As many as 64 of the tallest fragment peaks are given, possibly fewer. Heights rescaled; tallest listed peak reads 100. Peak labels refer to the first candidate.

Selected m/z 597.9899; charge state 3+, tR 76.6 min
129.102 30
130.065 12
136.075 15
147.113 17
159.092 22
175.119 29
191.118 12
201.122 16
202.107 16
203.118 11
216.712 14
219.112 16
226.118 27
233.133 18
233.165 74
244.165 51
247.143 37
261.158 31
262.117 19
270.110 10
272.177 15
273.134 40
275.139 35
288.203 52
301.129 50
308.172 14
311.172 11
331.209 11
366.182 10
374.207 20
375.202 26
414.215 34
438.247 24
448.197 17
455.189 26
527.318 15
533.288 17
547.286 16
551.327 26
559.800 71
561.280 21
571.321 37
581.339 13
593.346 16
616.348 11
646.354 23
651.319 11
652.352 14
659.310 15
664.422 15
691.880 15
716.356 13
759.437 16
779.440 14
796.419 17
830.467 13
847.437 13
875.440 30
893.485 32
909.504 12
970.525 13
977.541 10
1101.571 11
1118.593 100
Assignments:
m/z 129.102: y1-H2O
m/z 147.113: y1
m/z 159.092: immonium W
m/z 191.118: y3++
m/z 233.165: a2
m/z 244.165: y2
m/z 261.158: b2
m/z 308.172: internal LGH
m/z 375.202: b3
m/z 414.215: internal NWI
m/z 438.247: y4
m/z 448.197: internal FNW
m/z 455.189: internal PQND
m/z 533.288: a4
m/z 551.327: y5
m/z 559.800: y10++
m/z 561.280: b4
m/z 616.348: y11++
m/z 664.422: y6
m/z 779.440: y7
m/z 893.485: y8
m/z 1101.571: y10-NH3
m/z 1118.593: y10
Best hit: LFNWIPQNDLLGHPK 99%
Molecular formula: C85H126N22O21
Precursor mass error: +0.6 ppm
Matched intensity: 47%
Cleavages seen: 12 of 14
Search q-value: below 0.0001
Source protein: UDP-glucuronosyltransferase 2A3 (Ugt2a3, Q8BWQ1)
Location: 353-367
Taxon: Mus musculus
Neutral mass: 1790.948 Da
Order not fixed by the main ion series: L1-F2, P6-Q7
Apparently also in the isolation window: AKDIVPGDIVEIAVGDKVPADIR, 4+, precursor 598.34. Ions: y1 175.119, y2 288.203, b5 527.318, y5 571.321, b8 796.419, b9 909.504, y9 970.525

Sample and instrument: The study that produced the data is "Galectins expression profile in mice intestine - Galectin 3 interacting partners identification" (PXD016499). Organism of origin: Mus musculus. Experimental condition: strain: C57BL/6; material: jejunum enterocytes. The protein sample was treated with trypsin for digestion. Fragmentation: HCD.